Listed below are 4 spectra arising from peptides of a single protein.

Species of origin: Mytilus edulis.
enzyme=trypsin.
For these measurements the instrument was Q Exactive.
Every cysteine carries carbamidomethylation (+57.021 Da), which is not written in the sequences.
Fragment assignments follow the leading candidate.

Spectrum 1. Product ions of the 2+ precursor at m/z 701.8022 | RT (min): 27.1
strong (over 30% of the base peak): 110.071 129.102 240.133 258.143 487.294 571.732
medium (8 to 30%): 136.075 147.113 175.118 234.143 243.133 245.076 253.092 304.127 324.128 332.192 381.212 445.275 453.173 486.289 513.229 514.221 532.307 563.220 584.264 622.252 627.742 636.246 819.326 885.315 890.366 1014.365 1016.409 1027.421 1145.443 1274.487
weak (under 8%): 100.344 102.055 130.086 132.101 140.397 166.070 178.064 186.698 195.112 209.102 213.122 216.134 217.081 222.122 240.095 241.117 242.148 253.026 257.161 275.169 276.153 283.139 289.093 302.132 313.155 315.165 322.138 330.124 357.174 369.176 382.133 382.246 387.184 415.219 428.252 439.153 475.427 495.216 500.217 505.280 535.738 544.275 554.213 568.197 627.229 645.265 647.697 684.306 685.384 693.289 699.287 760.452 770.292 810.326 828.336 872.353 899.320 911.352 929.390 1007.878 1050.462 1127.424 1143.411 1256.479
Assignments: 132.101 y_1 +L, 513.229 y_4 +HDE, 584.264 y_5 +A, 699.287 y_6 +D, 828.336 y_7 +E, 929.390 y_8 +T, 1016.409 y_9 +S, 1145.443 y_10 +E, 1274.487 y_11 +E, 258.143 b_2 +KE, 387.184 b_3 +E, 819.326 b_7, 890.366 b_8 +A, 1027.421 b_9 +H, 514.221 b_9²⁺, 571.732 b_10²⁺ +D, 636.246 b_11²⁺ +E, 243.133 y_2-H2O, 495.216 y_4-H2O, 810.326 y_7-H2O, 911.352 y_8-H2O, 1127.424 y_10-H2O, 1256.479 y_11-H2O, 240.133 b_2-H2O, 241.117 b_2-NH3, 369.176 b_3-H2O, 872.353 b_8-H2O, 563.220 b_10-NH3²⁺, 627.742 b_11-NH3²⁺, 693.289 parent-NH3²⁺, 209.102 internal-AH, 217.081 internal-ES, 245.076 internal-ED, 253.092 internal-HD, 324.128 internal-DAH, 382.133 internal-HDE, 439.153 internal-DAHD, 453.173 internal-EDAH, 102.055 immonium E, 110.071 immonium H
Proposed sequence: KEESTEDAHDEL
Match confidence: very strong

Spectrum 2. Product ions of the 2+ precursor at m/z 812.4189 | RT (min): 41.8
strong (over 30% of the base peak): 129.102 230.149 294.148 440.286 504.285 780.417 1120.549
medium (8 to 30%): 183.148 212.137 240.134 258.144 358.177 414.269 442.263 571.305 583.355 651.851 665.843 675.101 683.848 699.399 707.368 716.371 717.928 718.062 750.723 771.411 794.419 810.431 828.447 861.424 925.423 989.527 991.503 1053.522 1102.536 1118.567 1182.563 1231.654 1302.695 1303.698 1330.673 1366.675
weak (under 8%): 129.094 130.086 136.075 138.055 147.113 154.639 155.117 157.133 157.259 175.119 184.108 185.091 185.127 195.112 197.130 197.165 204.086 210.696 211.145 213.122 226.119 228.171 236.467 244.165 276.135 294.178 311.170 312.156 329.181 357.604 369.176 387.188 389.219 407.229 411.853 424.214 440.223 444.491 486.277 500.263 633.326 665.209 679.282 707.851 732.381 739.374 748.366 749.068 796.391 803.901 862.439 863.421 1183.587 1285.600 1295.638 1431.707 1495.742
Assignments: 147.113 y_1 +K, 294.148 y_2 +M[+15.9949], 407.229 y_3 +L, 504.285 y_4 +P, 633.326 y_5 +E, 796.391 y_6 +Y, 925.423 y_7 +E, 1053.522 y_8 +K, 1182.563 y_9 +E, 1295.638 y_10 +L, 1366.675 y_11 +A, 683.848 y_11²⁺, 1495.742 y_12 +E, 748.366 y_12²⁺, 258.144 b_2 +KE, 329.181 b_3 +A, 442.263 b_4 +L, 571.305 b_5 +E, 699.399 b_6 +K, 828.447 b_7 +E, 991.503 b_8 +Y, 1120.549 b_9 +E, 1330.673 b_11 +PL, 665.843 b_11²⁺, 739.374 b_12²⁺ +M[+15.9949], 129.102 y_1-H2O, 130.086 y_1-NH3, 276.135 y_2-H2O, 389.219 y_3-H2O, 440.286 y_4-CH4SO, 989.527 y_8-CH4SO, 1118.567 y_9-CH4SO, 1231.654 y_10-CH4SO, 651.851 y_11-CH4SO²⁺, 716.371 y_12-CH4SO²⁺, 240.134 b_2-H2O, 311.170 b_3-H2O, 312.156 b_3-NH3, 810.431 b_7-H2O, 1102.536 b_9-H2O, 230.149 a_2, 414.269 a_4, 1302.695 a_11, 780.417 parent-CH4SO²⁺, 803.901 parent-NH3²⁺, 157.133 internal-AL-CO, 183.148 internal-PL-CO, 185.127 internal-AL, 211.145 internal-PL, 358.177 internal-PLM[+15.9949], 369.176 internal-EKE-H2O, 387.188 internal-EKE, 136.075 immonium Y, 1303.698 a_11 13C
Proposed sequence: KEALEKEYEPLM[+15.9949]K
Match confidence: very strong

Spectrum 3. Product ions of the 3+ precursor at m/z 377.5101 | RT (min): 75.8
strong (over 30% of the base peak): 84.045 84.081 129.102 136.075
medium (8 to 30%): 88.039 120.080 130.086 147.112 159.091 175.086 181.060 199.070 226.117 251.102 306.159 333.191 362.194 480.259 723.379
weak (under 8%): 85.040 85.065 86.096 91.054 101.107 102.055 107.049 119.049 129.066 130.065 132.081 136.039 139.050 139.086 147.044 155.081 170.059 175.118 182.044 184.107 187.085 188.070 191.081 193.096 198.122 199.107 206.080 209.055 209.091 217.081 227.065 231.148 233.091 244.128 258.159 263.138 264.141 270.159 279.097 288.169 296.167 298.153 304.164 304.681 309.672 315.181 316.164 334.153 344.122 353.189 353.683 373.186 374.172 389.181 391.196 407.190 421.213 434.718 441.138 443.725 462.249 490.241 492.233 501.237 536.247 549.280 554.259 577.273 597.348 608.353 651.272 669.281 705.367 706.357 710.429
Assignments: 147.112 y_1 +K, 333.191 y_2 +W, 480.259 y_3 +F, 608.353 y_4 +K, 304.681 y_4²⁺, 723.379 y_5 +D, 362.194 y_5²⁺, 443.725 y_6²⁺ +Y, 501.237 y_7²⁺ +D, 129.102 y_1-H2O, 130.086 y_1-NH3, 315.181 y_2-H2O, 316.164 y_2-NH3, 462.249 y_3-H2O, 296.167 y_4-NH3²⁺, 705.367 y_5-H2O, 706.357 y_5-NH3, 353.189 y_5-H2O²⁺, 353.683 y_5-NH3²⁺, 434.718 y_6-H2O²⁺, 492.233 y_7-H2O²⁺, 227.065 b_2-H2O, 102.055 a_1, 217.081 a_2, 244.128 internal-DK, 251.102 internal-DY-CO, 279.097 internal-DY, 306.159 internal-FW-CO, 334.153 internal-FW, 391.196 internal-DKF, 407.190 internal-YDK, 554.259 internal-YDKF, 577.273 internal-DKFW, 84.045 immonium E-H2O, 84.081 immonium K-NH3, 88.039 immonium D, 101.107 immonium K, 120.080 immonium F, 136.075 immonium Y, 159.091 immonium W
Proposed sequence: EDYDKFWK
Match confidence: very strong

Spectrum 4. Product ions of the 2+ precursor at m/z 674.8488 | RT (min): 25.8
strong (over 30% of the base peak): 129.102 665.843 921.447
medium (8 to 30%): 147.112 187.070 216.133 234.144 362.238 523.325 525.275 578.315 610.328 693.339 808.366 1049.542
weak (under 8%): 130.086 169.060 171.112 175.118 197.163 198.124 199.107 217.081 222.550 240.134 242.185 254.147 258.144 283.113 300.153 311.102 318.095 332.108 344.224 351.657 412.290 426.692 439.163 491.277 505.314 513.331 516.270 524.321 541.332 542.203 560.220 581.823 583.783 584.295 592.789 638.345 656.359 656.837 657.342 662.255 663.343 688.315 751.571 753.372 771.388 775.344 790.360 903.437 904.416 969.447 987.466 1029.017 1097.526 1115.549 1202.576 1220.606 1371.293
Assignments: 147.112 y_1 +K, 234.144 y_2 +S, 362.238 y_3 +K, 491.277 y_4 +E, 578.315 y_5 +S, 693.339 y_6 +D, 808.366 y_7 +D, 921.447 y_8 +L, 1049.542 y_9 +K, 525.275 y_9²⁺, 581.823 y_10²⁺ +L, 610.328 y_11²⁺ +G, 187.070 b_2 +EG, 300.153 b_3 +L, 541.332 b_5 +KL, 656.359 b_6 +D, 771.388 b_7 +D, 987.466 b_9 +SE, 1115.549 b_10 +K, 1202.576 b_11 +S, 129.102 y_1-H2O, 130.086 y_1-NH3, 216.133 y_2-H2O, 344.224 y_3-H2O, 790.360 y_7-H2O, 903.437 y_8-H2O, 904.416 y_8-NH3, 516.270 y_9-H2O²⁺, 169.060 b_2-H2O, 523.325 b_5-H2O, 638.345 b_6-H2O, 753.372 b_7-H2O, 969.447 b_9-H2O, 592.789 b_11-H2O²⁺, 665.843 parent-H2O²⁺, 171.112 internal-GL, 217.081 internal-SE, 240.134 internal-EK-H2O, 242.185 internal-LK, 258.144 internal-EK, 318.095 internal-DDS, 332.108 internal-DSE, 412.290 internal-GLKL
Proposed sequence: EGLKLDDSEKSK
Match confidence: very strong

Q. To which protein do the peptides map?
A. HSP90B (MEDL_30224, A0A8S3SEB5).

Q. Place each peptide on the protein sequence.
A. EDYDKFWK (142-149), EGLKLDDSEKSK (257-268), KEALEKEYEPLMK (271-283), KEESTEDAHDEL (419-430).

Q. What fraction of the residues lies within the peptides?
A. 45 of 430 residues covered (10%).